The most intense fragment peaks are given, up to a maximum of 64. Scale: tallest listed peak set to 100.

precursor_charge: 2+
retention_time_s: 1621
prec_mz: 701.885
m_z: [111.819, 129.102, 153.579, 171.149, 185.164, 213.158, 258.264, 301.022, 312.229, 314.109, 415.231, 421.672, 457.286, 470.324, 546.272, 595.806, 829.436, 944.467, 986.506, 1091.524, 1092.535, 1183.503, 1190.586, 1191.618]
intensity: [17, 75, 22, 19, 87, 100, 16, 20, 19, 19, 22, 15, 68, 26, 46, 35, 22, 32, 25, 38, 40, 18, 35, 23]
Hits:
1. LVVFDKEDKGPR 90%
Modifications: none; Formula: C63H103N17O19; Calculated monoisotopic mass: 1401.7616 Da; Explained intensity: 65%; Organism: Nitrospira moscoviensis; Observed mass: 1401.755 Da
Annotation: [(185.164, "a2"), (213.158, "b2"), (312.229, "b3"), (415.231, "y7^2"), (457.286, "y4"), (546.272, "y9^2"), (595.806, "y10^2"), (829.436, "y7"), (944.467, "y8"), (1091.524, "y9"), (1092.535, "y9 13C"), (1190.586, "y10")]

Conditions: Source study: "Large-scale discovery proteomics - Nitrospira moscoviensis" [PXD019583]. The origin of the sample is Nitrospira moscoviensis. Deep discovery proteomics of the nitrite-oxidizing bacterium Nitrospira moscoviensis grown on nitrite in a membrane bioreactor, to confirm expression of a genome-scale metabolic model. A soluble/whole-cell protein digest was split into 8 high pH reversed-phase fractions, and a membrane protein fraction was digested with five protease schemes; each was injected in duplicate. Experimental condition: run type: fraction series; strain: M-1; genome: NZ_CP011801.1; material: cells; medium: NOB mineral salts medium with nitrite; setting: membrane bioreactor, steady state; extract: soluble protein fraction, high pH reversed-phase fractionated; fraction: high pH fraction 8. Protease used: trypsin. Note that the instrument was Q Exactive.